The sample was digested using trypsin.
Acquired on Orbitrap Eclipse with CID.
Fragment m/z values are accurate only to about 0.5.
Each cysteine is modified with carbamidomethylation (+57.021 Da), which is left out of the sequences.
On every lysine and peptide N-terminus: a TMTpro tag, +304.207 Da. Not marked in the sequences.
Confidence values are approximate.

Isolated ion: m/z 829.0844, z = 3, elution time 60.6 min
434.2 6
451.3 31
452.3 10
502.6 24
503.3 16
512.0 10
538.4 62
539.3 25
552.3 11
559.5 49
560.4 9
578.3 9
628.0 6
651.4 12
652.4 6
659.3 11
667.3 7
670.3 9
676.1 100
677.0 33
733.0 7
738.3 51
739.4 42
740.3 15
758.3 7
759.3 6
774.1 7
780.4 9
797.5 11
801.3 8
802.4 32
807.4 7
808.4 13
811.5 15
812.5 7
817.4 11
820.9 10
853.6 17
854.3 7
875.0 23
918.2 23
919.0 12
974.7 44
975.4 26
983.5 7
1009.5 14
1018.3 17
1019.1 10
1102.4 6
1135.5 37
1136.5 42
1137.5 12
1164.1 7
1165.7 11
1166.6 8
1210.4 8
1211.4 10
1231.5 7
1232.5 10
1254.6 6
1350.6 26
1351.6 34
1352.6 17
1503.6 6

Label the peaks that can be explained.
451.3 = y(1), 538.4 = y(2), 651.4 = y(3), 780.4 = y(4), 1254.6 = y(8), 628.0 = y(8)^2, 578.3 = b(2), 738.3 = b(3), 1102.4 = b(7), 1231.5 = b(8), 853.6 = b(12)^2, 918.2 = b(13)^2, 974.7 = b(14)^2, 1018.3 = b(15)^2, 434.2 = y(1)-NH3, 807.4 = a(4), 452.3 = y(1) M+1, 539.3 = y(2) M+1, 652.4 = y(3) M+1

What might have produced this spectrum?
  CICPPGLEGEQCEISK	almost certain, 99%